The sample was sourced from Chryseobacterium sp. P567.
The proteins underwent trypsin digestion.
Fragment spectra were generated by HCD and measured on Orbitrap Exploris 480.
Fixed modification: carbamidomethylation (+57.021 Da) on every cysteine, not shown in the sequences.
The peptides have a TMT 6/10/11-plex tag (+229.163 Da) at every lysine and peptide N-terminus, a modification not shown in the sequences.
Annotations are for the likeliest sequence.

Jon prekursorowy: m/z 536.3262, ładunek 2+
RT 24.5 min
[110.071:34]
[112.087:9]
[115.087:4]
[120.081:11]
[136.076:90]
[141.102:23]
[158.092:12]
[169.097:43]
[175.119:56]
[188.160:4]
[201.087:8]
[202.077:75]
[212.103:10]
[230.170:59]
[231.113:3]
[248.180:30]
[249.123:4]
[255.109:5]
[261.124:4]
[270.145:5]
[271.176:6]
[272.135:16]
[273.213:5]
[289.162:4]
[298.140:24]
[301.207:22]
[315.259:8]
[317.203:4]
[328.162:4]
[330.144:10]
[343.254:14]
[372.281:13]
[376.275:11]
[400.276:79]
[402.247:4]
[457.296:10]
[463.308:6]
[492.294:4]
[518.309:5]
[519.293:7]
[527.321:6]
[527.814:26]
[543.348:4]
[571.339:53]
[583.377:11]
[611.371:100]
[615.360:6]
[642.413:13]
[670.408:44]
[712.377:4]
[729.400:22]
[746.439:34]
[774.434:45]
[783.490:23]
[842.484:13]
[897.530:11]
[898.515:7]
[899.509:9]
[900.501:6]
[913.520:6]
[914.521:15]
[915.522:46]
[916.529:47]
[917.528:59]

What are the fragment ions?
112.087: Imm-R-NH3
158.092: y1-NH3
175.119: y1
230.170: tag ion
272.135: y2-NH3
289.162: y2
315.259: a1
328.162: int. NNV
343.254: b1
402.247: y3
457.296: b2
527.321: precursor-H2O^2+
527.814: precursor-NH3^2+
543.348: a3
571.339: b3
615.360: y5
642.413: a4
670.408: b4
712.377: y6-NH3
729.400: y6
783.490: b5
897.530: b6

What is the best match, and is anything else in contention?
LNNVLNR
Confidence in the match: 0.99

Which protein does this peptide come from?
TonB-dependent siderophore receptor (EU348_19685, A0A411DSC4, Chryseobacterium indologenes), residues 681 to 687.

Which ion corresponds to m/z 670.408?
The annotation at m/z 670.408 is b4, which stands for the first 4 residues (LNNV), charge 1+.